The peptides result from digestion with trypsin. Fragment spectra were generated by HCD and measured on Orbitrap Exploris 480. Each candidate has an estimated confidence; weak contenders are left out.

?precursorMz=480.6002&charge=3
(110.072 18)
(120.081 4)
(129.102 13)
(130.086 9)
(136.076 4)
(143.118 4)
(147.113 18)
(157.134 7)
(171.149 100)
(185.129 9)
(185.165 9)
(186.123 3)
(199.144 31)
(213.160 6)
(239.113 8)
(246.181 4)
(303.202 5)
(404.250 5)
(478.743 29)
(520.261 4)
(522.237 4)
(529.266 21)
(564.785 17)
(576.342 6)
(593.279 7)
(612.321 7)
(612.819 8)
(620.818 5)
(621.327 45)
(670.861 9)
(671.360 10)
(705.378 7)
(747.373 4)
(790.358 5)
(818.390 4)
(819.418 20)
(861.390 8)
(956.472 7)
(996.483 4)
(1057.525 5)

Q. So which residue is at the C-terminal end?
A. Lysine, symbol K.

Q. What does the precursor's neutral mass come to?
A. From (m/z − 1.00728) × 3 we get 1438.779 Da.

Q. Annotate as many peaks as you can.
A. 110.072 = immonium H, 129.102 = y1-H2O, 130.086 = y1-NH3, 147.113 = y1, 157.134 = internal LA-CO, 171.149 = a2, 185.129 = internal LA, 185.165 = internal VL-CO, 199.144 = b2, 213.160 = internal VL, 239.113 = internal TH, 246.181 = y2, 303.202 = y3, 404.250 = y4, 478.743 = y9²⁺, 520.261 = y10-H2O²⁺, 529.266 = y10²⁺, 564.785 = y11²⁺, 612.321 = y12-H2O²⁺, 612.819 = y12-NH3²⁺, 621.327 = y12²⁺, 670.861 = y13²⁺, 671.360 = y13²⁺ isotope, 705.378 = y7, 819.418 = y8, 956.472 = y9, 1057.525 = y10

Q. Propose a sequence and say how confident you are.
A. VVLATHNETATGVK - 0.99

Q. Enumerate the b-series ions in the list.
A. b2.

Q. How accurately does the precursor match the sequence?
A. Calculated m/z: 480.5999; error: +0.5 ppm.